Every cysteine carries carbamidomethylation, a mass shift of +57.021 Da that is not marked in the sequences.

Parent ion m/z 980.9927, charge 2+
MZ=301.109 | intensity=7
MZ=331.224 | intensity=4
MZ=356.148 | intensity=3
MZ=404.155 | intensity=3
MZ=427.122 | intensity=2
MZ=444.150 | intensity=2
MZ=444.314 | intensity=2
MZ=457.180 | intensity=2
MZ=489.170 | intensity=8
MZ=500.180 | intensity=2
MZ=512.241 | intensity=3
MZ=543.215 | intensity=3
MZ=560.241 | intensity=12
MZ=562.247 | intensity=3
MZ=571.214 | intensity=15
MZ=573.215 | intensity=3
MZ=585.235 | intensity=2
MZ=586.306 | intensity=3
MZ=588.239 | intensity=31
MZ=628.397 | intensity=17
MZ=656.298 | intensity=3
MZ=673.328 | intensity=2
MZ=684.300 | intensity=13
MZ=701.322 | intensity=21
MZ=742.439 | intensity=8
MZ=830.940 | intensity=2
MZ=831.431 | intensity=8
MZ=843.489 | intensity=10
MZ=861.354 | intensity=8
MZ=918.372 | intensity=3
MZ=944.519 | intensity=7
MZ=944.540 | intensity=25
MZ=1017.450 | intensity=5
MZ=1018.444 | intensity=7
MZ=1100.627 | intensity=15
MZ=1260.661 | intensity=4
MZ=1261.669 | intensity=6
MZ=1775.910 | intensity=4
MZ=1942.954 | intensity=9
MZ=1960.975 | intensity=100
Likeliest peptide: ANDMGVICGVTTNPSLIAK, 0.99
Modified residues: only the fixed ones
Chemical formula: C82H141N23O28S2
Precursor mass error: -2.5 ppm
Bonds covered: 12 of 18
Precursor neutral mass: 1959.971 Da
What each peak is:
MZ=301.109 | intensity=7 | label=b3
MZ=331.224 | intensity=4 | label=?
MZ=356.148 | intensity=3 | label=?
MZ=404.155 | intensity=3 | label=?
MZ=427.122 | intensity=2 | label=?
MZ=444.150 | intensity=2 | label=?
MZ=444.314 | intensity=2 | label=y4
MZ=457.180 | intensity=2 | label=?
MZ=489.170 | intensity=8 | label=b5
MZ=500.180 | intensity=2 | label=?
MZ=512.241 | intensity=3 | label=?
MZ=543.215 | intensity=3 | label=?
MZ=560.241 | intensity=12 | label=?
MZ=562.247 | intensity=3 | label=?
MZ=571.214 | intensity=15 | label=b6-NH3
MZ=573.215 | intensity=3 | label=?
MZ=585.235 | intensity=2 | label=?
MZ=586.306 | intensity=3 | label=?
MZ=588.239 | intensity=31 | label=b6
MZ=628.397 | intensity=17 | label=y6
MZ=656.298 | intensity=3 | label=?
MZ=673.328 | intensity=2 | label=a7
MZ=684.300 | intensity=13 | label=b7-NH3
MZ=701.322 | intensity=21 | label=b7
MZ=742.439 | intensity=8 | label=y7
MZ=830.940 | intensity=2 | label=y16++
MZ=831.431 | intensity=8 | label=?
MZ=843.489 | intensity=10 | label=y8
MZ=861.354 | intensity=8 | label=b8
MZ=918.372 | intensity=3 | label=b9
MZ=944.519 | intensity=7 | label=?
MZ=944.540 | intensity=25 | label=y9
MZ=1017.450 | intensity=5 | label=b10
MZ=1018.444 | intensity=7 | label=?
MZ=1100.627 | intensity=15 | label=y11
MZ=1260.661 | intensity=4 | label=y12
MZ=1261.669 | intensity=6 | label=y12 isotope
MZ=1775.910 | intensity=4 | label=y17
MZ=1942.954 | intensity=9 | label=?
MZ=1960.975 | intensity=100 | label=precursor

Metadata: Digestion protease: trypsin.